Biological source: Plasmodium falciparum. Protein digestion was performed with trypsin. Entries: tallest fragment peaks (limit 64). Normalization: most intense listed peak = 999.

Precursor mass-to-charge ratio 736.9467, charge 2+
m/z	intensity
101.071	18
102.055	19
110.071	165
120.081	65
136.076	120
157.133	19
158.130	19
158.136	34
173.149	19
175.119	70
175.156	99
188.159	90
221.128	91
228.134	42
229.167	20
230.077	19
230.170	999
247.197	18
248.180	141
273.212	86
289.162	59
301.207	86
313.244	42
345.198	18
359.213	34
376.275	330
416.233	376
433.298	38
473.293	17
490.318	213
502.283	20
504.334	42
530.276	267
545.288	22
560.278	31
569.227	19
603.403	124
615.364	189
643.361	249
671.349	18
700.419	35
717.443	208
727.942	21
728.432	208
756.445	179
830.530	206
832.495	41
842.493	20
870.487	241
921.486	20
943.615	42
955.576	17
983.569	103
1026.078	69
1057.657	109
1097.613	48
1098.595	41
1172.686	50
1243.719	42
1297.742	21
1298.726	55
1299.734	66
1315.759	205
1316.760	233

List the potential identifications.
[TMT6plex]-ADNIININK[TMT6plex]
Reliability: secure, 99%

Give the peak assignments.
228.13 is internal NI, 230.08 is internal DN, 230.17 is whole tag, 273.21 is a1, 301.21 is b1, 376.28 is y1, 416.23 is b2, 473.29 is y2-NH3, 490.32 is y2, 502.28 is a3, 530.28 is b3, 603.40 is y3, 615.36 is a4, 643.36 is b4, 700.42 is y4-NH3, 717.44 is y4, 727.94 is parent-H2O++, 728.43 is parent-NH3++, 756.45 is b5, 830.53 is y5, 842.49 is a6, 870.49 is b6, 943.62 is y6, 955.58 is a7, 983.57 is b7, 1057.66 is y7, 1097.61 is b8, 1172.69 is y8

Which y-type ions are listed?
y1, y2, y3, y4, y5, y6, y7 and y8.

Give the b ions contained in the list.
b1, b2, b3, b4, b5, b6, b7 and b8.